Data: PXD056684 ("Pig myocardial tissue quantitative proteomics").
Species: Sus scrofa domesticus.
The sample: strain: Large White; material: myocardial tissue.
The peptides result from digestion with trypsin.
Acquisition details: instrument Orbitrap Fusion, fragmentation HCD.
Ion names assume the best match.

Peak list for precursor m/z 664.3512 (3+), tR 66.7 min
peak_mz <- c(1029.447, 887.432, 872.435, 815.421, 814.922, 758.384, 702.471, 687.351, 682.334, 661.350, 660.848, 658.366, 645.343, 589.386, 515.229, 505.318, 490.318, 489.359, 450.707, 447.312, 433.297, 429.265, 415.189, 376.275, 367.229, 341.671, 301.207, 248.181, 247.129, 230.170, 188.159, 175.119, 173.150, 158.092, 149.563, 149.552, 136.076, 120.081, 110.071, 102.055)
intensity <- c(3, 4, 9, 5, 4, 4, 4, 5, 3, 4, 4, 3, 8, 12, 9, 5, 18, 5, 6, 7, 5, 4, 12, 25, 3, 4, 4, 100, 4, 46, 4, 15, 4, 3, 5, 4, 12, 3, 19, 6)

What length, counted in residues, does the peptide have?
The peptide has 14 residues.

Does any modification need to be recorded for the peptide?
Yes, as follows: a TMT 6/10/11-plex tag on the N-terminus, oxidation on M5, oxidation on M9 and a TMT 6/10/11-plex tag on K14.

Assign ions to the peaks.
230.170: tag ion | 376.275: y1 | 110.071: immonium H | 490.318: y3 | 415.189: b5^2 | 589.386: y4 | 515.229: b7^2 | 450.707: b6^2 | 102.055: immonium E | 433.297: y2 | 702.471: y5 | 341.671: b4^2 | 1029.447: b7 | 367.229: b1 | 682.334: b4

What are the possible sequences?
1) [TMT6plex]-HAEDM[Oxidation]AELM[Oxidation]IVGGK[TMT6plex] (confidence 99%)

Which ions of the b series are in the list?
b1, b4, b5, b6 and b7.